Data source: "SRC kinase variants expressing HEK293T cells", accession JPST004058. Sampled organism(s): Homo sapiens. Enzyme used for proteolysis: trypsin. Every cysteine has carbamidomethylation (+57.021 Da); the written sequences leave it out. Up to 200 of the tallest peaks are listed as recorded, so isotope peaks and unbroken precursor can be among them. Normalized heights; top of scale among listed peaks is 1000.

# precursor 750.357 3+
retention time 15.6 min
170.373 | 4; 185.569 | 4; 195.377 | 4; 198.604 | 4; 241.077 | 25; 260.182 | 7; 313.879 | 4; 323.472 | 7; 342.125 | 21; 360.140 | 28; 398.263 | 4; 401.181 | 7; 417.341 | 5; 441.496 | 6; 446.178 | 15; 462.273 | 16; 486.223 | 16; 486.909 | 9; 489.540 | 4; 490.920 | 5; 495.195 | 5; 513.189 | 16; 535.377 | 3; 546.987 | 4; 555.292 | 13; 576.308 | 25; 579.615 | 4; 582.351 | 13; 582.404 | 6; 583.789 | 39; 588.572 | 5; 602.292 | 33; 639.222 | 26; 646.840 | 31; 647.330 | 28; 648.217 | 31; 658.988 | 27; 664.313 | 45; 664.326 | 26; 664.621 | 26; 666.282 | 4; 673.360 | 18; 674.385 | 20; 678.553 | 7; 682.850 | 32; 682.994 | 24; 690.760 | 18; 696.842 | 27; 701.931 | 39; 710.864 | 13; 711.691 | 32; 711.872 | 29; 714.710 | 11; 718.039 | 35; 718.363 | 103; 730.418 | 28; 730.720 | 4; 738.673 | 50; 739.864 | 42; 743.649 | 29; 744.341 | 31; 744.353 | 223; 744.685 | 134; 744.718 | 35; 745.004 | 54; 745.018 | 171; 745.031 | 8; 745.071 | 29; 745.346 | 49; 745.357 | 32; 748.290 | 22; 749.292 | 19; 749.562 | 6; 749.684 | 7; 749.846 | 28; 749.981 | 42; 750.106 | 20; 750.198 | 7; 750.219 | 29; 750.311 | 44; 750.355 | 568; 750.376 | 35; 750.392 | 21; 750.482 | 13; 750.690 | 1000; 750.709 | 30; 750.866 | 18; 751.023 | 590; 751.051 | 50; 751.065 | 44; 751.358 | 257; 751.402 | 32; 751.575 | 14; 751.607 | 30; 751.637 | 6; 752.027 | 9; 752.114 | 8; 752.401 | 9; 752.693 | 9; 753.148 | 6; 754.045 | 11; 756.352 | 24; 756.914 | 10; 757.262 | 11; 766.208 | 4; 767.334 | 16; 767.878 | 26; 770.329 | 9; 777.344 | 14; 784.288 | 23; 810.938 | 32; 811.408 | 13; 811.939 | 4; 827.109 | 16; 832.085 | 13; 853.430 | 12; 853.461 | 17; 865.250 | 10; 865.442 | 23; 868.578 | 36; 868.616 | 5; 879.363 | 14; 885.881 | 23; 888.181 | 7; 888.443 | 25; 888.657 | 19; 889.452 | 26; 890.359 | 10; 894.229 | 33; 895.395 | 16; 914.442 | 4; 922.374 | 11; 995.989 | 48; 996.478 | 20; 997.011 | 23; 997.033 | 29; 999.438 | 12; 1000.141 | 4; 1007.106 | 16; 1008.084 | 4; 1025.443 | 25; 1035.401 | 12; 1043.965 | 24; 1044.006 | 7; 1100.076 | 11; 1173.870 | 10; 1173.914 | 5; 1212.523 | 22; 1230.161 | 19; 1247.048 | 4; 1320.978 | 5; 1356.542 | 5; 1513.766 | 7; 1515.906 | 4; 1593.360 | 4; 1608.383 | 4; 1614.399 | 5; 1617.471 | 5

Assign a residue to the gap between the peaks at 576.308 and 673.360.
Here the gap is 97.052, a match for proline (P) with its residue mass of 97.053.

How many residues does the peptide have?
A total of 20 residues.

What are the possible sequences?
EETNGPSNQKPVKS(+79.97)PDNSIK, probability 98%

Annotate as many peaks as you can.
576.308: y5 | 673.360: y6 | 646.840: y11++ | 710.864: y12++ | 767.878: y13++ | 811.408: y14++ | 888.443: y16++ | 995.989: y18++ | 664.326: y18+++ | 360.140: b3 | 810.938: y15-H3PO4++ | 241.077: b2-H2O | 342.125: b3-H2O | 513.189: b5-H2O | 696.842: b13-NH3++ | 739.864: b14-H3PO4++ | 885.881: b16-H2O++ | 744.353: precursor-H2O+++ | 750.355: precursor+++ | 555.292: int PSNQK | 744.685: precursor-H2O+++ isotope | 745.018: precursor-H2O+++ 2nd isotope | 745.346: precursor-H2O+++ 3rd isotope